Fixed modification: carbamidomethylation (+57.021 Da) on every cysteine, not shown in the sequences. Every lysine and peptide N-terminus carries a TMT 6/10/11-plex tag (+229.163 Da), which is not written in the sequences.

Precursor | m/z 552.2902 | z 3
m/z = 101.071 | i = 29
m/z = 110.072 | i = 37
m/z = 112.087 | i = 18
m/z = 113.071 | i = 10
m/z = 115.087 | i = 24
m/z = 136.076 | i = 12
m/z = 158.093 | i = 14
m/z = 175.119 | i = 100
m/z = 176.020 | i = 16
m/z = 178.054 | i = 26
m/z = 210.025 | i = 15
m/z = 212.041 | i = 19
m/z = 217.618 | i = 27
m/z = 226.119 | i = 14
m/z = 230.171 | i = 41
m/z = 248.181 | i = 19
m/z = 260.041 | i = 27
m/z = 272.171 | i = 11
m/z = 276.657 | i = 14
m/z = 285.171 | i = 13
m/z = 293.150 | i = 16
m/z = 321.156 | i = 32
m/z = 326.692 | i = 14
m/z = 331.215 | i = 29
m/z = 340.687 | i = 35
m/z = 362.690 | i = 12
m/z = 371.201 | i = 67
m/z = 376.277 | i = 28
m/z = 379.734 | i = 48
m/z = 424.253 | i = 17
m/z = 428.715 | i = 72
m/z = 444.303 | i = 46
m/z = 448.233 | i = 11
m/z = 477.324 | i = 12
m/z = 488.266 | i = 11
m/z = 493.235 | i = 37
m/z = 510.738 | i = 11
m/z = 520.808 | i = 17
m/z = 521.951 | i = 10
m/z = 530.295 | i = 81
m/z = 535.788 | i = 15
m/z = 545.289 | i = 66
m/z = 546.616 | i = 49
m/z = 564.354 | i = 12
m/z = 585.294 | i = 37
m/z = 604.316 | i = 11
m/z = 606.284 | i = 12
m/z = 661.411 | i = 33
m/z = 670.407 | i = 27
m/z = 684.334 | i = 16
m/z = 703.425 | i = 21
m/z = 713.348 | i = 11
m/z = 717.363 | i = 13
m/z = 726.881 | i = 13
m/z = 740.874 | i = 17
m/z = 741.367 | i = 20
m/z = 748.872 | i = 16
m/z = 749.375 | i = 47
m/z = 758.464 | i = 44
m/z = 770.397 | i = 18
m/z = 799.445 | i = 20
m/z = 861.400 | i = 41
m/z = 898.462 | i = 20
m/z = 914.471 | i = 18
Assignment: TIPEEDRHCIR (prob. 0.99)
Mods: only the fixed ones; Error: +1.7 ppm; Intensity explained: 43%; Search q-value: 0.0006; Measured neutral mass: 1653.849 Da
Fragment matches:
m/z = 101.071 | i = 29 | ann = unknown
m/z = 110.072 | i = 37 | ann = imm(H)
m/z = 112.087 | i = 18 | ann = imm(R-NH3)
m/z = 113.071 | i = 10 | ann = unknown
m/z = 115.087 | i = 24 | ann = unknown
m/z = 136.076 | i = 12 | ann = unknown
m/z = 158.093 | i = 14 | ann = y1-NH3+
m/z = 175.119 | i = 100 | ann = y1+
m/z = 176.020 | i = 16 | ann = unknown
m/z = 178.054 | i = 26 | ann = unknown
m/z = 210.025 | i = 15 | ann = unknown
m/z = 212.041 | i = 19 | ann = unknown
m/z = 217.618 | i = 27 | ann = unknown
m/z = 226.119 | i = 14 | ann = unknown
m/z = 230.171 | i = 41 | ann = cleaved tag
m/z = 248.181 | i = 19 | ann = unknown
m/z = 260.041 | i = 27 | ann = unknown
m/z = 272.171 | i = 11 | ann = unknown
m/z = 276.657 | i = 14 | ann = unknown
m/z = 285.171 | i = 13 | ann = unknown
m/z = 293.150 | i = 16 | ann = y4++
m/z = 321.156 | i = 32 | ann = unknown
m/z = 326.692 | i = 14 | ann = unknown
m/z = 331.215 | i = 29 | ann = b1+
m/z = 340.687 | i = 35 | ann = unknown
m/z = 362.690 | i = 12 | ann = y5-NH3++
m/z = 371.201 | i = 67 | ann = y5++
m/z = 376.277 | i = 28 | ann = unknown
m/z = 379.734 | i = 48 | ann = unknown
m/z = 424.253 | i = 17 | ann = unknown
m/z = 428.715 | i = 72 | ann = y6++
m/z = 444.303 | i = 46 | ann = b2+
m/z = 448.233 | i = 11 | ann = y3+
m/z = 477.324 | i = 12 | ann = unknown
m/z = 488.266 | i = 11 | ann = unknown
m/z = 493.235 | i = 37 | ann = y7++
m/z = 510.738 | i = 11 | ann = unknown
m/z = 520.808 | i = 17 | ann = unknown
m/z = 521.951 | i = 10 | ann = unknown
m/z = 530.295 | i = 81 | ann = unknown
m/z = 535.788 | i = 15 | ann = b7++
m/z = 545.289 | i = 66 | ann = unknown
m/z = 546.616 | i = 49 | ann = precursor-NH3+++
m/z = 564.354 | i = 12 | ann = unknown
m/z = 585.294 | i = 37 | ann = y4+
m/z = 604.316 | i = 11 | ann = b8++
m/z = 606.284 | i = 12 | ann = y9++
m/z = 661.411 | i = 33 | ann = unknown
m/z = 670.407 | i = 27 | ann = b4+
m/z = 684.334 | i = 16 | ann = b9++
m/z = 703.425 | i = 21 | ann = unknown
m/z = 713.348 | i = 11 | ann = unknown
m/z = 717.363 | i = 13 | ann = unknown
m/z = 726.881 | i = 13 | ann = unknown
m/z = 740.874 | i = 17 | ann = b10++
m/z = 741.367 | i = 20 | ann = unknown
m/z = 748.872 | i = 16 | ann = unknown
m/z = 749.375 | i = 47 | ann = unknown
m/z = 758.464 | i = 44 | ann = unknown
m/z = 770.397 | i = 18 | ann = unknown
m/z = 799.445 | i = 20 | ann = b5+
m/z = 861.400 | i = 41 | ann = unknown
m/z = 898.462 | i = 20 | ann = unknown
m/z = 914.471 | i = 18 | ann = b6+

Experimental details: Sample source (organism): Rattus norvegicus. Sample conditions: material: adenohypophysis; multiplexed conditions: negative control and GnRH (gonadorelin) treated. The peptides come from proteins digested with trypsin. These are HCD spectra acquired on Q Exactive HF.